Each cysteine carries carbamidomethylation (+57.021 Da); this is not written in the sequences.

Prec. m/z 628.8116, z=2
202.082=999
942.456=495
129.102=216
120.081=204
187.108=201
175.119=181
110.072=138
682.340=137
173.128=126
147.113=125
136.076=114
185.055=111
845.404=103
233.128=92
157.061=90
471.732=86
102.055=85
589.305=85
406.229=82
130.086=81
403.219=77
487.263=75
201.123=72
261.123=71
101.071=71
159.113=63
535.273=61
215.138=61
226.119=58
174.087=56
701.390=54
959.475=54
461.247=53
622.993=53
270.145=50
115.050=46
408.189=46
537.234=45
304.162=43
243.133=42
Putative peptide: SNIPYFETSAK
Conf.: confident
Chemical formula: C57H85N13O19; Bonds covered: 7 of 10; Protein: Ras-related protein rab7-like (zgc:100918, Q641M4); Organism: Danio rerio; Order taken from the database: S1-N2, T8-A10
Matched peaks: 102.055 (imm E), 120.081 (imm F), 129.102 (y1-H2O), 130.086 (y1-NH3), 136.076 (imm Y), 147.113 (y1), 174.087 (a2), 185.055 (b2-NH3), 201.123 (y2-NH3), 202.082 (b2), 233.128 (internal PY-CO), 261.123 (internal PY), 406.229 (y4), 408.189 (internal PYF), 471.732 (y8²⁺), 535.273 (y5), 537.234 (internal PYFE), 682.340 (y6), 845.404 (y7), 942.456 (y8)

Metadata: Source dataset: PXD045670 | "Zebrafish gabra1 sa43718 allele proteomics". The sample analysed here came from Danio rerio. Sample details: material: whole brain homogenate. Peptides were produced with trypsin as the protease. Analysis was carried out on Q Exactive.